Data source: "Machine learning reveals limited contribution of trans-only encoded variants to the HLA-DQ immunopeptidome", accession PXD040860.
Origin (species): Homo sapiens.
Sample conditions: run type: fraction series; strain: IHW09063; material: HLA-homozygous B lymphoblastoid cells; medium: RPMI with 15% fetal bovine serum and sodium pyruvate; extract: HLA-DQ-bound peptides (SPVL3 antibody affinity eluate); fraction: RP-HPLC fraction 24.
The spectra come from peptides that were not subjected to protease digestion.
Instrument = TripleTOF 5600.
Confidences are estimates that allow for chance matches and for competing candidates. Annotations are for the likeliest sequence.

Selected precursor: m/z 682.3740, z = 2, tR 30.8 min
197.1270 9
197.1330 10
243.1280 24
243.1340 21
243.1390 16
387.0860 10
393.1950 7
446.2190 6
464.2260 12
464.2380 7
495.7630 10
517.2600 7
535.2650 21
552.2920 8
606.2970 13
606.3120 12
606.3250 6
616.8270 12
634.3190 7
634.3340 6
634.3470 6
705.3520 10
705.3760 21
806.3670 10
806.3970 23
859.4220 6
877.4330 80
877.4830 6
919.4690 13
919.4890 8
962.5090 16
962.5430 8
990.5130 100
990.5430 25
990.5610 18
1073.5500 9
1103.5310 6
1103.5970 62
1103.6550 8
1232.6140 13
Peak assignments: 464.2260: b(5) | 535.2650: b(6) | 606.2970: b(7) | 705.3760: b(8) | 877.4330: b(10) | 990.5130: b(11) | 495.7630: b(11) 2+ | 1103.5970: b(12) | 552.2920: b(12) 2+ | 1232.6140: b(13) | 616.8270: b(13) 2+ | 243.1340: y(2)-H2O | 446.2190: b(5)-H2O | 517.2600: b(6)-H2O | 859.4220: b(10)-H2O | 962.5090: a(11) | 243.1390: int LE | 393.1950: int PGTH
Proposed peptide: APGTHAAVGDLLEL (almost certain)
Formula: C60H98N16O20; Theoretical neutral mass: 1362.7143 Da; Precursor error: +14.0 ppm; Share of listed intensity explained: 64%; Bond coverage: 8 of 13; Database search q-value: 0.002; Source protein: Fc receptor-like protein 5 (FCRL5, Q96RD9); Location: 758-771